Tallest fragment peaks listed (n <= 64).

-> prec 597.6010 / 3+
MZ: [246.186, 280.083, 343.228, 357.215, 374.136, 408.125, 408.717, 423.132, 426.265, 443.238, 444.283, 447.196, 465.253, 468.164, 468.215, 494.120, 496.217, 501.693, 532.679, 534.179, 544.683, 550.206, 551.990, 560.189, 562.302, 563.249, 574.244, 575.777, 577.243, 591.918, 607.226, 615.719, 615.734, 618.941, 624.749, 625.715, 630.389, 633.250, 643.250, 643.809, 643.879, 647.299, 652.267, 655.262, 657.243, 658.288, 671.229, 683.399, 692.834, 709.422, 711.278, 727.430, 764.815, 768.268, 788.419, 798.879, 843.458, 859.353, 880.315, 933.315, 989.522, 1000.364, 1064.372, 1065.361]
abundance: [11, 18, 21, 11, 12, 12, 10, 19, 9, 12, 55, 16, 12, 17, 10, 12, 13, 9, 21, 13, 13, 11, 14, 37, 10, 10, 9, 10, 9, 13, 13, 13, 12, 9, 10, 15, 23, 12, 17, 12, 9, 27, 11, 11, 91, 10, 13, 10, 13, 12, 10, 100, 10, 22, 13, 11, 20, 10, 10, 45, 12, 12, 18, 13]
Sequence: M[+15.9949]MEPHC[+57.0215]FDPSVTPVK
Match probability: 65%
Other contenders: MM[+15.9949]EPHC[+57.0215]FDPSVTPVK (35%)
Positional isomers that this scan does not fully resolve.
Observed mass: 1789.781 Da
Peak annotations (top candidate): 343.228 = y_3; 408.125 = b_3; 423.132 = internal C[+57.0215]FD; 426.265 = y_4-H2O; 444.283 = y_4; 532.679 = b_8(2+); 560.189 = internal HC[+57.0215]FD; 591.918 = parent-NH3(3+); 615.719 = b_10-H2O(2+); 630.389 = y_6; 643.809 = y_11(2+); 657.243 = internal PHC[+57.0215]FD; 709.422 = y_7-H2O; 727.430 = y_7; 989.522 = y_9; 1000.364 = b_8-CH4SO; 1064.372 = b_8

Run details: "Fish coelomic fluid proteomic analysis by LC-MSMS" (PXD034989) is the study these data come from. Digestion: trypsin. Acquired on timsTOF Pro.